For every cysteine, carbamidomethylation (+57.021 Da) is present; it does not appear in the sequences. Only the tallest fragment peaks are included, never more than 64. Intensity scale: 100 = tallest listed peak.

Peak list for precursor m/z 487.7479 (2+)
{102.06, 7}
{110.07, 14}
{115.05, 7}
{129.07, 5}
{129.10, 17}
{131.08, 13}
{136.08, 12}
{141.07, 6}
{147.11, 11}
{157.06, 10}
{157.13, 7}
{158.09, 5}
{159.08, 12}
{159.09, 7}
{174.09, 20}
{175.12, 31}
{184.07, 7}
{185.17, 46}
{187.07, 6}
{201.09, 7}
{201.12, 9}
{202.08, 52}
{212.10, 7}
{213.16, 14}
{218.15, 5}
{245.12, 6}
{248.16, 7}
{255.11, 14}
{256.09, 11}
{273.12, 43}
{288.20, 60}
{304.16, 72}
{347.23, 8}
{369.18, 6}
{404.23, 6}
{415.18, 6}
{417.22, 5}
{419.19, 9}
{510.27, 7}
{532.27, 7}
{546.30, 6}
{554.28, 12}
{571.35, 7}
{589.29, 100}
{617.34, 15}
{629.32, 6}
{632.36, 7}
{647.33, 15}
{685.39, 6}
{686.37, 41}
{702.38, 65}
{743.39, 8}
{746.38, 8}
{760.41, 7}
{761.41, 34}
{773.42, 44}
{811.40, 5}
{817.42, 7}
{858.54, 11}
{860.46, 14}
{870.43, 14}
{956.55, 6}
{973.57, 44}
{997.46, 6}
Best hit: NSAIGIDER
Posterior probability: 99%
Modified residues: none
Formula: C39H67N13O16
Error: -1.7 ppm
Explained intensity: 49%
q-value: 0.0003
Species: Trypanosoma brucei
Measured neutral mass: 973.481 Da
Order taken from the database: N1-S2
Annotation: 175.12: y1+ | 304.16: y2+ | 419.19: y3+ | 532.27: y4+ | 589.29: y5+ | 702.38: y6+ | 773.42: y7+ | 202.08: b2+ | 273.12: b3+ | 158.09: y1-NH3+ | 184.07: b2-H2O+ | 255.11: b3-H2O+ | 256.09: b3-NH3+ | 369.18: b4-NH3+ | 174.09: a2+ | 245.12: a3+ | 131.08: int. SA-CO | 141.07: int. SA-H2O | 159.08: int. SA | 415.18: int. GIDE | 102.06: E immonium

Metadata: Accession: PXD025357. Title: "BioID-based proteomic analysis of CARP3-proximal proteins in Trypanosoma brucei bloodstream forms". The material is from Trypanosoma brucei. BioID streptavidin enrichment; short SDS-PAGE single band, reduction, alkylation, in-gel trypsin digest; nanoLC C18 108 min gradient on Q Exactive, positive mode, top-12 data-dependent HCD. Protease: trypsin. What were the spectra measured on? Q Exactive. Peaks come from MaxQuant's processed lists, in which most multiply charged fragments are given as 1+.